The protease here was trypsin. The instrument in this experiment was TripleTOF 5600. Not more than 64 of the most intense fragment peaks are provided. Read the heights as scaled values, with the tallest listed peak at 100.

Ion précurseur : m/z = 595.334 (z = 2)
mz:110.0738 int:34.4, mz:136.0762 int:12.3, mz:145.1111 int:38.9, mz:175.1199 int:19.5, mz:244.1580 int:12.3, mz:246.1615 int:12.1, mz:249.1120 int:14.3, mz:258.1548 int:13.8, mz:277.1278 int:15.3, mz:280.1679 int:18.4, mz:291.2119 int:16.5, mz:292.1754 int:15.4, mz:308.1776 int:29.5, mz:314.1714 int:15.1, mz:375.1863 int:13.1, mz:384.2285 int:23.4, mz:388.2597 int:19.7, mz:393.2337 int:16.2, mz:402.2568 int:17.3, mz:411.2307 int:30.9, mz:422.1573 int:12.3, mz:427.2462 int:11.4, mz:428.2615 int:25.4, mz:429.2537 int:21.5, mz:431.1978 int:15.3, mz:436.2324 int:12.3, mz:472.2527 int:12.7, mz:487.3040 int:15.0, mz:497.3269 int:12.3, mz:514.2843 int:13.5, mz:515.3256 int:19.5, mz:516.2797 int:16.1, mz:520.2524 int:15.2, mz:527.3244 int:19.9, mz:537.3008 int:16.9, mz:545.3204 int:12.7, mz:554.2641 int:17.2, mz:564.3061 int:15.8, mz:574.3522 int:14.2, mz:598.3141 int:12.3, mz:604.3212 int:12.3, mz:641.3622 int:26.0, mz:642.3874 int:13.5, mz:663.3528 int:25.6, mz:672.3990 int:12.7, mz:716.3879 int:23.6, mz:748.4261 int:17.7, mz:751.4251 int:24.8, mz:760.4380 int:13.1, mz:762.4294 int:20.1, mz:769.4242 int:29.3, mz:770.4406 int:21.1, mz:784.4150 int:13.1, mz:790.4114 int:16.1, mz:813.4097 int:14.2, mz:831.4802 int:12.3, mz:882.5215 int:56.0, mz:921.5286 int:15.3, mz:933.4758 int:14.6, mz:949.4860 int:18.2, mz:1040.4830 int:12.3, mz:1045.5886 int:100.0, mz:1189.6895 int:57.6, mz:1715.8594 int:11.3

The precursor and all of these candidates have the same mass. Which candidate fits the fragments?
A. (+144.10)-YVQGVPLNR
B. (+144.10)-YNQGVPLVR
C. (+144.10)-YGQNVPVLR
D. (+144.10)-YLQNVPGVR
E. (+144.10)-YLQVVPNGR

D, namely (+144.10)-YLQNVPGVR.

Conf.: 99%
Marked peaks: 175.12 -> y1 +R; 428.26 -> y4 +PGV; 527.32 -> y5 +V; 641.36 -> y6 +N; 769.42 -> y7 +Q; 882.52 -> y8 +L; 308.18 -> b1 +(+144.10)-Y; 663.35 -> b4 +LQN; 762.43 -> b5 +V; 411.23 -> y4-NH3; 136.08 -> imm. Y; 145.11 -> whole tag